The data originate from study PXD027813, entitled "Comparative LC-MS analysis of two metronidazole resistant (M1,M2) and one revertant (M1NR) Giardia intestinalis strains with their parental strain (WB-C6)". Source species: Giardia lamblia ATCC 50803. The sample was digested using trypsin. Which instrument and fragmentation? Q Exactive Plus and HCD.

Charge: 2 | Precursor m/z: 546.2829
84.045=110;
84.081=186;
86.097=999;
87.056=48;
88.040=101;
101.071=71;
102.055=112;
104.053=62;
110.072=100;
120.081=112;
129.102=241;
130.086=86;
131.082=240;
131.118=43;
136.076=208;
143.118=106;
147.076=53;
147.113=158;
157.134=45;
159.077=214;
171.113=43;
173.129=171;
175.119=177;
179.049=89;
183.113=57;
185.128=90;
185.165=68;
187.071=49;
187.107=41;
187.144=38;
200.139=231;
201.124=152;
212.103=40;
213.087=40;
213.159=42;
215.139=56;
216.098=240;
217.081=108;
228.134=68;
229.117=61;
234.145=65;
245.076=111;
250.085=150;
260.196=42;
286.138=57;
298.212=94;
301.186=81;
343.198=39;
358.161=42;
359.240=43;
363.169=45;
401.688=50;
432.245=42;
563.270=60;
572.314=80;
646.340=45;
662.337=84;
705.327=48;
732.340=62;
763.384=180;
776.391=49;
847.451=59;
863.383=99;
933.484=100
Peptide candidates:
* SAGLTVDDVSK (0.99)
Modified residues: none
Molecular formula: C45H78N12O19
Theoretical neutral mass: 1090.5506 Da
Precursor mass error: +0.6 ppm
Backbone bonds with an ion: 7 of 10
Precursor neutral mass: 1090.551 Da
Order not shown by the fragments: S1-A2, D7-V9
Explained peaks: 84.081 = imm(K-NH3); 86.097 = imm(L/I); 88.040 = imm(D); 129.102 = y1-H2O; 130.086 = y1-NH3; 131.082 = a2; 147.113 = y1; 159.077 = b2; 216.098 = b3; 234.145 = y2; 343.198 = AGLT internal; 563.270 = y5; 662.337 = y6; 763.384 = y7; 933.484 = y9